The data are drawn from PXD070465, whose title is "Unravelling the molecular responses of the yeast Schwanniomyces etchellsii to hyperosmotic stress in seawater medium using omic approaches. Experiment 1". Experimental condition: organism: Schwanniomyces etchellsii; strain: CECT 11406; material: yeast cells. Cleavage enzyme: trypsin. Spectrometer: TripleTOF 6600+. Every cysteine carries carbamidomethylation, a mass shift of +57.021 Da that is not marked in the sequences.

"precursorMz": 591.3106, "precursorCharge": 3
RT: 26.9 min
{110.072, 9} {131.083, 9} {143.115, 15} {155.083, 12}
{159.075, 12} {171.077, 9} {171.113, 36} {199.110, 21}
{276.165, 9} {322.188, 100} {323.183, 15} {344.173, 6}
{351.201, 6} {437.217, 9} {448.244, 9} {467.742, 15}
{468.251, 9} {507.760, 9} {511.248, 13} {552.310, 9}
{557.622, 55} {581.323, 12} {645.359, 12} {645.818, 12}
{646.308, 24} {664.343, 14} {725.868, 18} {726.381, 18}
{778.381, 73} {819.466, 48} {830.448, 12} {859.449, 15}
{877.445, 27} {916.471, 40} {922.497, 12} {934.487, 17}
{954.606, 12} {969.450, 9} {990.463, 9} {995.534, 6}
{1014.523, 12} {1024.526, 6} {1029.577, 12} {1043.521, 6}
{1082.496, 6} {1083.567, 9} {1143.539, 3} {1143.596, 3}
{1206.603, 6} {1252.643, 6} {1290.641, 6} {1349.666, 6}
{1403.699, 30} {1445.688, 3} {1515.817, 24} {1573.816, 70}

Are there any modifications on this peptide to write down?
The answer is no.

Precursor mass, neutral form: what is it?
Take the m/z, subtract 1.00728, multiply what remains by 3, and you get 1770.910 Da.

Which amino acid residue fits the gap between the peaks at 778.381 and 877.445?
Gap 99.064: valine (V), residue mass 99.068.

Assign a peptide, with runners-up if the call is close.
* TPGLIFEHVNNIDFR | 99%

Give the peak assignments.
110.07,imm(H)
155.08,PG internal
171.11,a2+
199.11,b2+
322.19,y2+
351.20,b4-H2O+
437.22,y3+
448.24,b8++
507.76,y8++
645.82,y10++
664.34,y5+
725.87,b13++
778.38,y6+
859.45,y7-H2O+
877.45,y7+
1014.52,y8+
1143.54,y9+
1290.64,y10+
1403.70,y11+
1573.82,y13+